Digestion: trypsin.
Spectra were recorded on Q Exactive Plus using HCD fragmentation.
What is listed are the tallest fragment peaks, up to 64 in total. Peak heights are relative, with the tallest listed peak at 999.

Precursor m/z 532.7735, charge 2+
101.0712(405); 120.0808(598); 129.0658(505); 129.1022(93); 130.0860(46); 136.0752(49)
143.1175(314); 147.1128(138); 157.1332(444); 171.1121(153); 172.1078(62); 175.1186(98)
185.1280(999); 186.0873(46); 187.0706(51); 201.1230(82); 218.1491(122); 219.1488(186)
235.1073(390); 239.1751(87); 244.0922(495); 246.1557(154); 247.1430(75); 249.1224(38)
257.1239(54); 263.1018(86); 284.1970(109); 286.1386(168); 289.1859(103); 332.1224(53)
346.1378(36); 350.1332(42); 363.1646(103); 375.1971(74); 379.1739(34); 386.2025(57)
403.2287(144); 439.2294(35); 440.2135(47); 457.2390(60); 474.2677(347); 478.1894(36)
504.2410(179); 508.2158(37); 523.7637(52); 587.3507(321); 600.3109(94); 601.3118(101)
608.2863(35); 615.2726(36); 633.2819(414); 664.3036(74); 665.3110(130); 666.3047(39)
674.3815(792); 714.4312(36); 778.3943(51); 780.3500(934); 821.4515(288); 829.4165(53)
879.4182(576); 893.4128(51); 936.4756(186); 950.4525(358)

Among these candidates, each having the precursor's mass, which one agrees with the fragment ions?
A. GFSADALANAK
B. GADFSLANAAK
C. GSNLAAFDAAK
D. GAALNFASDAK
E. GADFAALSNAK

B.

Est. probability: 99%
Fragment ions:
* 101.07 = a2
* 120.08 = imm(F)
* 129.07 = b2
* 129.10 = y1-H2O
* 130.09 = y1-NH3
* 147.11 = y1
* 201.12 = y2-NH3
* 218.15 = y2
* 244.09 = b3
* 257.12 = internal-ANA
* 289.19 = y3
* 332.12 = internal-DFS-H2O
* 350.13 = internal-DFS
* 386.20 = y4-NH3
* 403.23 = y4
* 457.24 = y5-NH3
* 474.27 = y5
* 478.19 = b5
* 523.76 = precursor-H2O 2+
* 587.35 = y6
* 674.38 = y7
* 821.45 = y8
* 936.48 = y9